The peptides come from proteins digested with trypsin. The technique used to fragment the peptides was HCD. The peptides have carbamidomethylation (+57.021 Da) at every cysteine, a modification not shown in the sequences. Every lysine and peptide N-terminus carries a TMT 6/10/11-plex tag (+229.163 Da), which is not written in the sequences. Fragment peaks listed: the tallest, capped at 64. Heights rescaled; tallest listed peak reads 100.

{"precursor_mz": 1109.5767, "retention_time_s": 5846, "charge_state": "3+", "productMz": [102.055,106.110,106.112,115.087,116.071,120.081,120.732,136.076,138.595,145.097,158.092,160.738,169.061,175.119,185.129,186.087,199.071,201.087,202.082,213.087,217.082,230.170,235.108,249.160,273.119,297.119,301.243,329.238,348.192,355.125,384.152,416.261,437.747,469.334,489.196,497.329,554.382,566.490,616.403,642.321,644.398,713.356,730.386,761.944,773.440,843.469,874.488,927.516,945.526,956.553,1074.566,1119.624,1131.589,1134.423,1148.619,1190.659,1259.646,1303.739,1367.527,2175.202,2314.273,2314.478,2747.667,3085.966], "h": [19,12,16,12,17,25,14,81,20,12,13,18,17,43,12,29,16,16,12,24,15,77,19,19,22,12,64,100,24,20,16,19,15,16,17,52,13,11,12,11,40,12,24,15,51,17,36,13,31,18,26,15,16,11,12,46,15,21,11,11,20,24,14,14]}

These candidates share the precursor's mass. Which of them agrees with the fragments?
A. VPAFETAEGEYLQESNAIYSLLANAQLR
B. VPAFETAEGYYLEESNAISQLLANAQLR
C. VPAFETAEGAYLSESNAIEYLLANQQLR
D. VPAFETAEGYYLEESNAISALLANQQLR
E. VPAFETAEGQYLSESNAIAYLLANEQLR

(E)

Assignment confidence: 99%
Annotated peaks: 175.119 y1 | 416.261 y3 | 730.386 y6 | 843.469 y7 | 956.553 y8 | 1119.624 y9 | 1190.659 y10 | 1303.739 y11 | 329.238 b1 | 497.329 b3 | 644.398 b4 | 773.440 b5 | 874.488 b6 | 945.526 b7 | 1074.566 b8 | 1131.589 b9 | 1259.646 b10 | 158.092 y1-NH3 | 642.321 y5-NH3 | 713.356 y6-NH3 | 927.516 b7-H2O | 301.243 a1 | 469.334 a3 | 616.403 a4 | 185.129 internal AI | 186.087 internal GQ | 199.071 internal SE-H2O | 201.087 internal AE | 202.082 internal SN | 217.082 internal SE | 235.108 internal AY | 273.119 internal SNA | 348.192 internal IAY | 102.055 immonium E | 120.081 immonium F | 136.076 immonium Y | 230.170 whole tag